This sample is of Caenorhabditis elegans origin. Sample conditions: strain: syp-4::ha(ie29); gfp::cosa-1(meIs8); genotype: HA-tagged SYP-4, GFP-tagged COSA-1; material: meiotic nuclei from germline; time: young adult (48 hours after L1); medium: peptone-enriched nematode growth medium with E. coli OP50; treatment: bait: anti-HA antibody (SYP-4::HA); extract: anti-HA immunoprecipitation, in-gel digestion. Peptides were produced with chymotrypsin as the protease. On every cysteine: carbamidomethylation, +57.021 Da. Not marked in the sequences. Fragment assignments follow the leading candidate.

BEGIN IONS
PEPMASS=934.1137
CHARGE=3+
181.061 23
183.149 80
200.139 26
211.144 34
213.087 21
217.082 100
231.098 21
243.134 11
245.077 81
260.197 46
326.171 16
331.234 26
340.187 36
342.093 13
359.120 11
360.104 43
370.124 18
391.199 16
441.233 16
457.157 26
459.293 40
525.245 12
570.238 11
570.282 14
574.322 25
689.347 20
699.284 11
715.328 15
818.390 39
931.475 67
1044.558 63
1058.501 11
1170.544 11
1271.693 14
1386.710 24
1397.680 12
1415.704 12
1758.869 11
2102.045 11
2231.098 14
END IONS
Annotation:
260.20 → y2 +KL
331.23 → y3 +A
459.29 → y5 +GA
574.32 → y6 +D
689.35 → y7 +D
818.39 → y8 +E
931.48 → y9 +L
1044.56 → y10 +L
1271.69 → y12 +NI
1386.71 → y13 +D
1758.87 → y16 +DEK
2102.05 → y19 +TEI
2231.10 → y20 +E
245.08 → b2 +DE
360.10 → b3 +D
457.16 → b4 +P
570.24 → b5 +I
699.28 → b6 +E
342.09 → b3-H2O
217.08 → a2
183.15 → int(PI-CO)
200.14 → int(AK)
211.14 → int(PI)
213.09 → int(DP)
231.10 → int(ET)
243.13 → int(IE)
326.17 → int(DPI)
340.19 → int(PIE)
359.12 → int(DDGA)
441.23 → int(PIET)
570.28 → int(PIETE)
Interpretation: DEDPIETEIDEKDNILLEDDGAAKL [very strong, 99%]
Chemical formula: C118H190N28O50
Precursor error: +0.3 ppm
Share of listed intensity explained: 88%
Bond coverage: 16 of 24
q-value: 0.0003
Protein: RNA polymerase II-associated factor 1 homolog (pafo-1, P90783)
Organism: Caenorhabditis elegans
Observed mass: 2799.319 Da